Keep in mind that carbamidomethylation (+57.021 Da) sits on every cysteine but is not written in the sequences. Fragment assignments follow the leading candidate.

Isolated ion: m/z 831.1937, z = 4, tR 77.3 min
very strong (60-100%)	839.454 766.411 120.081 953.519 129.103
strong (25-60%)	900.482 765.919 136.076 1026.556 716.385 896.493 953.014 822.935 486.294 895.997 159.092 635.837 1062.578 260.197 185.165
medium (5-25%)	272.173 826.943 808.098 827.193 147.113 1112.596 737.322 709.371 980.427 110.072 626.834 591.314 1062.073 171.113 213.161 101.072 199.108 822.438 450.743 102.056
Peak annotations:
147.113	y1+ +K
260.197	y2+ +L
486.294	y4+ +PE
716.385	y13++
765.919	y14++ +V
839.454	y15++ +F
895.997	y16++ +L
953.014	y17++ +N
1026.556	y18++ +F
1062.073	y19++ +A
1112.596	y20++ +T
808.098	y22+++ +PT
900.482	b8+
450.743	b8++
635.837	b12++
709.371	b13++ +F
822.935	b15++ +NL
129.103	y1-H2O+
591.314	b11-H2O++
626.834	b12-H2O++
826.943	precursor-NH3++++
171.113	PT-CO internal
199.108	PT internal
101.072	Imm-Q
102.056	Imm-E
120.081	Imm-F
827.193	precursor-NH3++++ isotope
896.493	y16++ isotope
953.519	y17++ isotope
1062.578	y19++ isotope
Best candidate: KQKVEGTEPTTAFNLFVGNLNFNKSAPELK - 90%
Modifications: none; Mass error: +1.6 ppm; Explained intensity: 77%; Protein match: Nucleolin (NCL, P19338); Species: Homo sapiens; Precursor neutral mass: 3320.746 Da

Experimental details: Species sampled: Homo sapiens. Proteolysis: trypsin. The experiment used HCD for fragmentation.